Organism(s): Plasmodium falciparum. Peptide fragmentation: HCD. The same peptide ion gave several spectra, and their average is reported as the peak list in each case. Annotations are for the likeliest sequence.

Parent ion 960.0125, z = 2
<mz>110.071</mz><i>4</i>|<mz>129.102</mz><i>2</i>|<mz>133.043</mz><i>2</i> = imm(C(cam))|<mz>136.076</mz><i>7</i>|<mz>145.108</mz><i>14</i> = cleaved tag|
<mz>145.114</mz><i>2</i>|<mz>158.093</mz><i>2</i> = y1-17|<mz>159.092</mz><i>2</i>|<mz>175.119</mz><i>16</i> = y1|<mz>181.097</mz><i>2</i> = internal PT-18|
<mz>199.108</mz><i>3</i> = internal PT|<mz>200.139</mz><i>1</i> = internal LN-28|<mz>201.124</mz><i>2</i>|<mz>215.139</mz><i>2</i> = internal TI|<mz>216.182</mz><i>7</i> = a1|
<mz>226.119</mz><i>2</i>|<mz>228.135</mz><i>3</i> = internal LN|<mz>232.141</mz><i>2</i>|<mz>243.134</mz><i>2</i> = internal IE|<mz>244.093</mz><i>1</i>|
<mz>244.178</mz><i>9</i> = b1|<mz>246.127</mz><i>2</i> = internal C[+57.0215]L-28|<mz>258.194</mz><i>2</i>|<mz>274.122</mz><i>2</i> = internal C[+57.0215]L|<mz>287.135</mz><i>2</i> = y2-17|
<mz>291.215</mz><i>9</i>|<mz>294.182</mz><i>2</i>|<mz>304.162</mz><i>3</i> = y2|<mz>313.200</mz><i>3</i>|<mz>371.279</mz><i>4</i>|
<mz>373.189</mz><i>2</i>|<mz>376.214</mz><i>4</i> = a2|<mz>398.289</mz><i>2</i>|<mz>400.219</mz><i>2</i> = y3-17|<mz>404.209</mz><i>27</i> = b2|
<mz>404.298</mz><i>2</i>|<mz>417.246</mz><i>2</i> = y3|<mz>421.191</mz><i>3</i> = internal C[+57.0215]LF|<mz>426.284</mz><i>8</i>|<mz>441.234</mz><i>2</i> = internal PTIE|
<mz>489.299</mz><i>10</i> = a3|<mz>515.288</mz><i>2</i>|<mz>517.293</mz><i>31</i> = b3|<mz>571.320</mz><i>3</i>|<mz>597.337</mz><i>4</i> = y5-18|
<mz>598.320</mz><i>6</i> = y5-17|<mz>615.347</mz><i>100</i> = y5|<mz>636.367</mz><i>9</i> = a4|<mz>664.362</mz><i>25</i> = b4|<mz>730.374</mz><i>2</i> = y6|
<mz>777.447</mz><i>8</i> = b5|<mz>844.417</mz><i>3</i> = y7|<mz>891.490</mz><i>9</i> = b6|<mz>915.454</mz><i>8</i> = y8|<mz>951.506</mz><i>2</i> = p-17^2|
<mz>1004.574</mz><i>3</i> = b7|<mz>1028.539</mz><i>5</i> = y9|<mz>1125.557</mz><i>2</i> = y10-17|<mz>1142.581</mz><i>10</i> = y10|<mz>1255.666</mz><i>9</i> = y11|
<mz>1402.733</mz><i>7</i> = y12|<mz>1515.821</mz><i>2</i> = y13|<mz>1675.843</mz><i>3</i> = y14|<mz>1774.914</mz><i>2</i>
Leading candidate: [+144.1021]-VC[+57.0215]LFLNLANDPTIER (prob. 0.99)
Modified residues: an iTRAQ 4-plex tag on the N-terminus and carbamidomethylation on C2 | Monoisotopic mass: 1918.0104 Da | Matched intensity: 85% | Cleavages seen: 13 of 14 | Order taken from the database: P11-T12